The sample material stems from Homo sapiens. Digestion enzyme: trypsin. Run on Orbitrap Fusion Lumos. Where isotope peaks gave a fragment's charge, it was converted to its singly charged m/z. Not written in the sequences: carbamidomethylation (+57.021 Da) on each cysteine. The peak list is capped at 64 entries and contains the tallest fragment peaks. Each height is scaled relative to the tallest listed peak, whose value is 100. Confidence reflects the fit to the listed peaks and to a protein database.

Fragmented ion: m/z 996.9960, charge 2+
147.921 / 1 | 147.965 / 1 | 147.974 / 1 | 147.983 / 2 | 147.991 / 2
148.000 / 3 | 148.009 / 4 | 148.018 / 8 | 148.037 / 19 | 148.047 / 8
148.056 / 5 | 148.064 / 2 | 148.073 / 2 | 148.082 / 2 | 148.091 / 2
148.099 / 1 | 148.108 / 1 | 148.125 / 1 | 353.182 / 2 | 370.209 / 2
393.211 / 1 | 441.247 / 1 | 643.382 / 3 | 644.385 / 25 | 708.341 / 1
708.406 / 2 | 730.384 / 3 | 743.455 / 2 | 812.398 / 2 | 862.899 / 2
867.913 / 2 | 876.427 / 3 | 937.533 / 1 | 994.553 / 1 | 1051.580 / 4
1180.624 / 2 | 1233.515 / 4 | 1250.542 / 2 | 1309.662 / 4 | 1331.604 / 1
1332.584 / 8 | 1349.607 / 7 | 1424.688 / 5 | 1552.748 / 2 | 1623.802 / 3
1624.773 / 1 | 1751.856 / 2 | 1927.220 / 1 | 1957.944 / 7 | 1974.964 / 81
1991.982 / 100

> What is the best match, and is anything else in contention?
* QLQAQDEEGGGHVPER(+10.01)PK(+8.01) (99%)

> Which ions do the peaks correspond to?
{"b3-NH3": 353.182, "b3": 370.209, "int PER(+10.01)": 393.211, "b4": 441.247, "y5": 644.385, "y6": 743.455, "y15++": 812.398, "b16-NH3++": 862.899, "y16-NH3++": 867.913, "y16++": 876.427, "y8": 937.533, "y9": 994.553, "y10": 1051.580, "y11": 1180.624, "b12-NH3": 1233.515, "b12": 1250.542, "y12": 1309.662, "b13-H2O": 1331.604, "b13-NH3": 1332.584, "b13": 1349.607, "y13": 1424.688, "y14": 1552.748, "y15": 1623.802, "y16": 1751.856}

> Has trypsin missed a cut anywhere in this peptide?
Missed sites: 0.

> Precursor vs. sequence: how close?
With a calculated m/z of 996.9963, the error comes to -0.3 ppm.

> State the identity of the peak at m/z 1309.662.
That's y12 at m/z 1309.662, in other words the last 12 residues (EEGGGHVPERPK), charge 1+.

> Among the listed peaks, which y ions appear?
y5, y6, y8, y9, y10, y11, y12, y13, y14, y15 and y16.